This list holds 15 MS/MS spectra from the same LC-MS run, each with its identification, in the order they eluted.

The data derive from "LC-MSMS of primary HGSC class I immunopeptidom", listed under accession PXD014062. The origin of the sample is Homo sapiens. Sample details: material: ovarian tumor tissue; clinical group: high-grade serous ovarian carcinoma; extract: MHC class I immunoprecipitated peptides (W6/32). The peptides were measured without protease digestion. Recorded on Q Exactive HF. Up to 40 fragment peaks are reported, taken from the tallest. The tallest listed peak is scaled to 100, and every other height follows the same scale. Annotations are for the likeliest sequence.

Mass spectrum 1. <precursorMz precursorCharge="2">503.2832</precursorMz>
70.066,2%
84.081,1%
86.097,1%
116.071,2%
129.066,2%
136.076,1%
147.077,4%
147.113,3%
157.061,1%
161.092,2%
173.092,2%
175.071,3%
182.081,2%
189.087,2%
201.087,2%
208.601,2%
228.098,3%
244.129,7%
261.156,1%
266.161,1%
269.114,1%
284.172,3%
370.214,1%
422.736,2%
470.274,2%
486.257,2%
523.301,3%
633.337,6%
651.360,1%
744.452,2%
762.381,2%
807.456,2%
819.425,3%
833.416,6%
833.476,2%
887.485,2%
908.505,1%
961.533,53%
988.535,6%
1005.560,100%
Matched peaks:
116.071,y_1 +P
173.092,y_2 +G
523.301,y_5 +PPR
651.360,y_6 +Q
807.456,y_7 +R
833.476,b_7
887.485,y_8-NH3
1005.560,precursor
70.066,imm P
Likeliest peptide: TPRQPPRGP
Confidence: 0.90
Error: +0.3 ppm
Probable co-eluting peptide: SSAEYSVHK [z=2] - y_1 147.113, b_2 175.071, y_2 284.172, y_4 470.274, y_5 633.337, y_6 762.381, y_7 833.416

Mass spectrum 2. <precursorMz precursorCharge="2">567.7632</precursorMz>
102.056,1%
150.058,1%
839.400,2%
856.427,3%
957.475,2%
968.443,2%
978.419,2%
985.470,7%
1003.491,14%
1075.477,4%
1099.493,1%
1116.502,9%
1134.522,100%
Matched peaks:
150.058,y_1 +M
978.419,y_8
856.427,b_7
985.470,b_8 +E
839.400,b_7-NH3
968.443,b_8-NH3
957.475,a_8
1134.522,precursor
102.056,imm E
Likeliest peptide: RPRSETEEM
Confidence: 0.90
Error: -1.5 ppm

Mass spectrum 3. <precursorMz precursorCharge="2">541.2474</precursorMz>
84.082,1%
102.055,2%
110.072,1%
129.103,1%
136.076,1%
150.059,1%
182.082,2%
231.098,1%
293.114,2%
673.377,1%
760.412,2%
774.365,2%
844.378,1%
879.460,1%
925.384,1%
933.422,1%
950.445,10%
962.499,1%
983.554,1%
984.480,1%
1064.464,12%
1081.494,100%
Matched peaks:
150.059,y_1 +M
925.384,y_8
774.365,b_6
844.378,b_7-NH3
1081.494,precursor
102.055,imm E
Likeliest peptide: RNMSERSAM
Confidence: 0.90
Error: -0.2 ppm

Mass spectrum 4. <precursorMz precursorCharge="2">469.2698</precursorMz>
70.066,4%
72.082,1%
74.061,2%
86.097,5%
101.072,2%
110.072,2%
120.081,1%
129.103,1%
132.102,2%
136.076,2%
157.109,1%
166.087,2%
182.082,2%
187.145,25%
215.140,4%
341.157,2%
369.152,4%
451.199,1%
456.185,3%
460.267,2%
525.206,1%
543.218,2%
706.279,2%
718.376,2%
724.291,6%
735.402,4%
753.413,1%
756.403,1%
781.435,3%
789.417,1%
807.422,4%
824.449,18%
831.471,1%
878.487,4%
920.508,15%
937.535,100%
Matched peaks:
132.102,y_1 +L
781.435,y_8
735.402,b_7
718.376,b_7-NH3
789.417,b_8-NH3
460.267,precursor-H2O²⁺
937.535,precursor
70.066,imm P
86.097,imm L/I
Likeliest peptide: RPNGGPRAL
Confidence: 0.90
Error: -0.3 ppm

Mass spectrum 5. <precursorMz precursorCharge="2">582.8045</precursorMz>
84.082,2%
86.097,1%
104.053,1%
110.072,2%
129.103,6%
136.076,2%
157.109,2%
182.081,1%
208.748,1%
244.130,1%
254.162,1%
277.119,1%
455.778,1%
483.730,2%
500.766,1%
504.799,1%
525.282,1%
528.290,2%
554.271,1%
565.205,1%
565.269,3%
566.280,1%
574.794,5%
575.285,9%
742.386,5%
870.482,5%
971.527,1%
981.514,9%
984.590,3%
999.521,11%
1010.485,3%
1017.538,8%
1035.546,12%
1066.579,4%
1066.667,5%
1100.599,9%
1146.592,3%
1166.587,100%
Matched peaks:
528.290,b_4
742.386,b_6 +VD
870.482,b_7 +K
999.521,b_8 +E
277.119,y_2-H2O
981.514,b_8-H2O
971.527,a_8
84.082,imm K-NH3
Likeliest peptide: RQKDVDKEF
Confidence: 0.90
Error: +0.8 ppm

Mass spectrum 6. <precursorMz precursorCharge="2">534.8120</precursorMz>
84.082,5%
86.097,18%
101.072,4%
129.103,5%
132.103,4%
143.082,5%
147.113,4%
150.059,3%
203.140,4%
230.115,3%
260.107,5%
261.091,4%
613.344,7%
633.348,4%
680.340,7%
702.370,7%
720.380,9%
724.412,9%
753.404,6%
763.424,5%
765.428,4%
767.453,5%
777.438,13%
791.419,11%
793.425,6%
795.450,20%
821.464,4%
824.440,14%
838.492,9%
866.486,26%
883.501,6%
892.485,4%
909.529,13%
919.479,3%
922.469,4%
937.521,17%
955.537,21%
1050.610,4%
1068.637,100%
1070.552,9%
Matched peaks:
132.103,y_1 +L
203.140,y_2 +A
955.537,y_9
724.412,b_6
795.450,b_7 +A
866.486,b_8 +A
937.521,b_9 +A
777.438,b_7-H2O
767.453,a_7
838.492,a_8
909.529,a_9
84.082,imm K-NH3
86.097,imm L/I
Likeliest peptide: IPRDNKAAAL
Confidence: 0.99
Error: +0.7 ppm

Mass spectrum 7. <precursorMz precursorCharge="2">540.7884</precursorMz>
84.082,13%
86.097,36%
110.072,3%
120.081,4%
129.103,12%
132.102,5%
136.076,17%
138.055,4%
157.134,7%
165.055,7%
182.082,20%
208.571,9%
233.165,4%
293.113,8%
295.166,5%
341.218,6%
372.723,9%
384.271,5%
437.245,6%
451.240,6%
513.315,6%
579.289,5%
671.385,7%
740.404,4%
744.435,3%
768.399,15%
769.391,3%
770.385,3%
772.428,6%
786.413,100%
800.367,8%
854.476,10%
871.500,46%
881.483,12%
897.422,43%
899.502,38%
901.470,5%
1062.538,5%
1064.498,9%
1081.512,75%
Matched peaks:
182.082,y_1 +Y
295.166,y_2 +L
384.271,b_3 +RVK
513.315,b_4 +E
671.385,b_6 +TG
786.413,b_7 +D
899.502,b_8 +L
768.399,b_7-H2O
769.391,b_7-NH3
881.483,b_8-H2O
871.500,a_8
84.082,imm K-NH3
86.097,imm L/I
136.076,imm Y
Likeliest peptide: RVKETGDLY
Confidence: 0.99
Error: +1.0 ppm

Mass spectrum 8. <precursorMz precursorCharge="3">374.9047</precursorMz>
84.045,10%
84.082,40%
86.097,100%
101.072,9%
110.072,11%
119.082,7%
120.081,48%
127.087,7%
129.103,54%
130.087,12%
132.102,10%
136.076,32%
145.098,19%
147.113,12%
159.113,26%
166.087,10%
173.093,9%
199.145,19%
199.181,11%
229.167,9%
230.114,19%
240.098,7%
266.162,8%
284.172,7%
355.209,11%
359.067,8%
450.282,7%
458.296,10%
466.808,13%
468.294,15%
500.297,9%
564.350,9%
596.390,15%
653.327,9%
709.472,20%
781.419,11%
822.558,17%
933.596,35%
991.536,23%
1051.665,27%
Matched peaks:
147.113,y_1 +K
284.172,y_2 +H
355.209,y_3 +A
468.294,y_4 +L
596.390,y_5 +K
709.472,y_6 +L
822.558,y_7 +L
1051.665,y_9 +TQ
173.093,b_2 +AT
129.103,y_1-H2O
130.087,y_1-NH3
266.162,y_2-H2O
450.282,y_4-H2O
933.596,y_8-NH3
145.098,a_2
230.114,internal-TQ
84.045,imm Q-NH3
84.082,imm K-NH3
86.097,imm L/I
101.072,imm Q
110.072,imm H
Likeliest peptide: ATQLLKLAHK
Confidence: 0.99
Error: +0.2 ppm

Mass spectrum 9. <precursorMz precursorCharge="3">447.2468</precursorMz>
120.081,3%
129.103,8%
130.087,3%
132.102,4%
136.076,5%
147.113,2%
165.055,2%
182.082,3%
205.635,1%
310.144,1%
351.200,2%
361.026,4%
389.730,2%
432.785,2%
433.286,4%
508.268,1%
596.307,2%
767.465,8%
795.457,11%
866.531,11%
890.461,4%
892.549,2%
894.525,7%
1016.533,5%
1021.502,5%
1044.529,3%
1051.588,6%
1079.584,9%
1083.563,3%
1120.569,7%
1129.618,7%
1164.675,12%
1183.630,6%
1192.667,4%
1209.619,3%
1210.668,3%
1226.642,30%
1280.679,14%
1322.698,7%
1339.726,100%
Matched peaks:
132.102,y_1 +L
1183.630,y_10
205.635,b_3²⁺ +RPR
890.461,b_7-NH3
1021.502,b_8-NH3
1120.569,b_9-NH3
596.307,b_10-NH3²⁺
1339.726,precursor
Likeliest peptide: RPRPEDRMVAL
Confidence: 0.90
Error: -0.3 ppm

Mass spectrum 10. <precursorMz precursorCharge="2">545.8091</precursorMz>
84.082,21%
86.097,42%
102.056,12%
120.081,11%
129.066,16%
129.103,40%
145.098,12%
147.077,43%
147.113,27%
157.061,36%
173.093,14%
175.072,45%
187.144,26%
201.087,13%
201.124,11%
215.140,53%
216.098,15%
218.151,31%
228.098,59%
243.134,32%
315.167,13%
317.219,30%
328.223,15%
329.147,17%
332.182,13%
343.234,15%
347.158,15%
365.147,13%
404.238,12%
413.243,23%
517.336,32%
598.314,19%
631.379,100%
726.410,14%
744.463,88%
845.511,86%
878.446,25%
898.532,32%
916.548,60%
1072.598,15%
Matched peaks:
147.113,y_1 +K
218.151,y_2 +A
317.219,y_3 +V
517.336,y_5 +SI
631.379,y_6 +N
744.463,y_7 +L
845.511,y_8 +T
916.548,y_9 +A
175.072,b_2 +SS
347.158,b_4 +AT
129.103,y_1-H2O
201.124,y_2-NH3
898.532,y_9-H2O
157.061,b_2-H2O
228.098,b_3-H2O
329.147,b_4-H2O
147.077,a_2
145.098,internal-AT-CO
173.093,internal-AT
187.144,internal-TL-CO
215.140,internal-TL
315.167,internal-LNS
84.082,imm K-NH3
86.097,imm L/I
Likeliest peptide: SSATLNSIVAK
Confidence: 0.99
Error: +0.6 ppm

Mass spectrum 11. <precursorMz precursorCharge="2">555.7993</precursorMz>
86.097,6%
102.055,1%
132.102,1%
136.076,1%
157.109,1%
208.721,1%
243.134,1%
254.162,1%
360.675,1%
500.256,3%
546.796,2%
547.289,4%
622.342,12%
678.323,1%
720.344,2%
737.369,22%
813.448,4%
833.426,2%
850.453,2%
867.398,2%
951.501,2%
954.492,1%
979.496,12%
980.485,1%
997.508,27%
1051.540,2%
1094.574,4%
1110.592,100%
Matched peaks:
132.102,y_1 +I
954.492,y_8
254.162,b_2 +RP
622.342,b_5 +RPD
737.369,b_6 +D
850.453,b_7 +L
979.496,b_8 +E
243.134,y_2-H2O
720.344,b_6-NH3
360.675,b_6-NH3²⁺
833.426,b_7-NH3
951.501,a_8
546.796,precursor-H2O²⁺
547.289,precursor-NH3²⁺
1110.592,precursor
86.097,imm L/I
102.055,imm E
Likeliest peptide: RPRPDDLEI
Confidence: 0.99
Error: +1.0 ppm

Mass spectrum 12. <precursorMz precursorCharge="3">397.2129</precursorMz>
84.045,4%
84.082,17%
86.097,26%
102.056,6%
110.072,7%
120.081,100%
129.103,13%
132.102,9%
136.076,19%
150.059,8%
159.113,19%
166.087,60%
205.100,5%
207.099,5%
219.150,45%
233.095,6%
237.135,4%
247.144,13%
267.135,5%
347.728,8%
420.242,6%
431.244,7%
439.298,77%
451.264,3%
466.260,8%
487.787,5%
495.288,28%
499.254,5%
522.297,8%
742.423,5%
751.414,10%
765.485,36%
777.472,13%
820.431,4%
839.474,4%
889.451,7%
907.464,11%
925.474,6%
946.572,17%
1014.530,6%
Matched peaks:
166.087,y_1 +F
751.414,b_7
925.474,b_9 +SS
247.144,y_2-H2O
820.431,b_8-H2O
907.464,b_9-H2O
84.045,imm E-H2O
84.082,imm K-NH3
86.097,imm L/I
102.056,imm E
110.072,imm H
120.081,imm F
Likeliest peptide: KLHVSGESSVF
Confidence: 0.90
Error: +2.5 ppm

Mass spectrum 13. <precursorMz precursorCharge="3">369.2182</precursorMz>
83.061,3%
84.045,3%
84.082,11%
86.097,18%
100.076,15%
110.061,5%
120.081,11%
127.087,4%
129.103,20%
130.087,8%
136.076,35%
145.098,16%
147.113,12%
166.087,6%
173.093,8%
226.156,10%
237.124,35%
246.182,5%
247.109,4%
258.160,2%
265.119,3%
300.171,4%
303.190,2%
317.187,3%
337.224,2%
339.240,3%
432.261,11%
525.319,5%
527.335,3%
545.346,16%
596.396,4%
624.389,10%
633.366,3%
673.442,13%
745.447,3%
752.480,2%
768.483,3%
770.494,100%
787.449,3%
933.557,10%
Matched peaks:
147.113,y_1 +K
246.182,y_2 +V
432.261,y_3 +W
545.346,y_4 +I
673.442,y_5 +K
337.224,y_5²⁺
770.494,y_6 +P
933.557,y_7 +Y
173.093,b_2 +AT
129.103,y_1-H2O
130.087,y_1-NH3
527.335,y_4-H2O
145.098,a_2
226.156,internal-PK
237.124,internal-TY-CO
247.109,internal-TY-H2O
265.119,internal-TY
300.171,internal-IW
339.240,internal-PKI
525.319,internal-PKIW
624.389,internal-PKIWV
84.082,imm K-NH3
86.097,imm L/I
136.076,imm Y
Likeliest peptide: ATYPKIWVK
Confidence: 0.99
Error: -0.4 ppm

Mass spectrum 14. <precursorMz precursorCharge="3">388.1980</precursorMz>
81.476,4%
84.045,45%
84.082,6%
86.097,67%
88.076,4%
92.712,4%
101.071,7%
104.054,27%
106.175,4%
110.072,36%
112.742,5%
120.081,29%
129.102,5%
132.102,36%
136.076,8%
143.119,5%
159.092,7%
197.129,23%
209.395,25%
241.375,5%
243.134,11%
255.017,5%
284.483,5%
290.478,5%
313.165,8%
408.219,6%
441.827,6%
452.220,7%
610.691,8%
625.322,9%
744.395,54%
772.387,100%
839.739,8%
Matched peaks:
132.102,y_1 +L
625.322,b_5
313.165,b_5²⁺
772.387,b_6 +F
452.220,b_7²⁺ +M
243.134,y_2-NH3
744.395,a_6
84.045,imm Q-NH3
86.097,imm L/I
101.071,imm Q
104.054,imm M
110.072,imm H
120.081,imm F
136.076,imm Y
Likeliest peptide: HPRAYFMQL
Confidence: 0.90
Error: -2.7 ppm

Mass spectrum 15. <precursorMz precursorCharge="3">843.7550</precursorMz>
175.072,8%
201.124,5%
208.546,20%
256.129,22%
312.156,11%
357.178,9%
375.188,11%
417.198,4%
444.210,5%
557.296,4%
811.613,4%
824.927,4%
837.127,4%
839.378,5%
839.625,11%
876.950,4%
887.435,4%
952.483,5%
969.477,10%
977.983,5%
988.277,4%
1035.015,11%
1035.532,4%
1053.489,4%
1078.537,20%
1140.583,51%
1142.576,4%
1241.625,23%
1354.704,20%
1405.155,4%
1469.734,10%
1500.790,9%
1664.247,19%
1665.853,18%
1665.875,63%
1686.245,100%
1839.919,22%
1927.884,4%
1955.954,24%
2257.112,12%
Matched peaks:
887.435,y_8
444.210,y_8²⁺
1140.583,y_10 +PR
1241.625,y_11 +T
1354.704,y_12 +L
1469.734,y_13 +D
1665.853,y_15 +PV
876.950,y_16²⁺ +S
1839.919,y_17 +S
977.983,y_18²⁺ +D
175.072,b_2 +SS
375.188,b_4 +VT
824.927,y_15-NH3²⁺
969.477,y_18-NH3²⁺
256.129,b_3-H2O
357.178,b_4-H2O
557.296,b_6-H2O
312.156,internal-PVD
417.198,internal-TSLD
Likeliest peptide: SSVTSLDSSPVDLTPRPGSHTIEF
Confidence: 0.90
Error: +1.5 ppm